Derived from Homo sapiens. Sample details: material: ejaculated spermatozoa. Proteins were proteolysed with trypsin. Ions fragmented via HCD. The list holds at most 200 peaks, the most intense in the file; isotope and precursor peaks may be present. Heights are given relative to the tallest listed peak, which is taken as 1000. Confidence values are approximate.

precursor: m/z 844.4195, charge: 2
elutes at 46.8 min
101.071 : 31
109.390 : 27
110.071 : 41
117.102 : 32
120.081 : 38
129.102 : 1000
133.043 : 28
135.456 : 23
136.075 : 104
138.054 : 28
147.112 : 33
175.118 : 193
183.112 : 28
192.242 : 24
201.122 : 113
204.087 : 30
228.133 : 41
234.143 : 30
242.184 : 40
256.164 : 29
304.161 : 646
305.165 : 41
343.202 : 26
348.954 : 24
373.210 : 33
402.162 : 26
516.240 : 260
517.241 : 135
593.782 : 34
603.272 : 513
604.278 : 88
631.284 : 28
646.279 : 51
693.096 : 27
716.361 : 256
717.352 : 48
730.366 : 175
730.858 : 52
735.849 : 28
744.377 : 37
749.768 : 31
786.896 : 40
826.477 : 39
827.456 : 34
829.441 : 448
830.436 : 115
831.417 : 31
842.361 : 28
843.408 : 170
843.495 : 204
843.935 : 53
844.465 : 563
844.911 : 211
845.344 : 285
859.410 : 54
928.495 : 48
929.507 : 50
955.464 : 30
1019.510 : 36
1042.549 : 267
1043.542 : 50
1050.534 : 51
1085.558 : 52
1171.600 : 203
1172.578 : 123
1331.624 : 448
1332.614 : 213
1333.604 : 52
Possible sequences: {"DLKC[Carbamidomethyl]ENVLLSPDER": 0.99}
Calculated mass: 1686.8247 Da
Precursor mass error: -0.1 ppm
Matched intensity: 52%
Source protein: Testis-specific serine/threonine-protein kinase 6 (TSSK6, Q9BXA6)
Location: 135-148
Species: Homo sapiens
Measured neutral mass: 1686.824 Da
Order not fixed by the main ion series: P11-D12
Peak labels: 175.118: y1 +R, 304.161: y2 +E, 516.240: y4 +PD, 603.272: y5 +S, 716.361: y6 +L, 829.441: y7 +L, 928.495: y8 +V, 1042.549: y9 +N, 1171.600: y10 +E, 1331.624: y11 +C[Carbamidomethyl], 730.366: y12++ +K, 786.896: y13++ +L, 646.279: b5, 859.410: b7 +NV, 1085.558: b9 +LL, 1172.578: b10 +S, 402.162: y3-NH3, 842.361: b7-NH3, 955.464: b8-NH3, 201.122: a2, 242.184: internal-LK, 133.043: immonium C(cam), 305.165: y2 M+1, 517.241: y4 M+1, 604.278: y5 M+1, 929.507: y8 M+1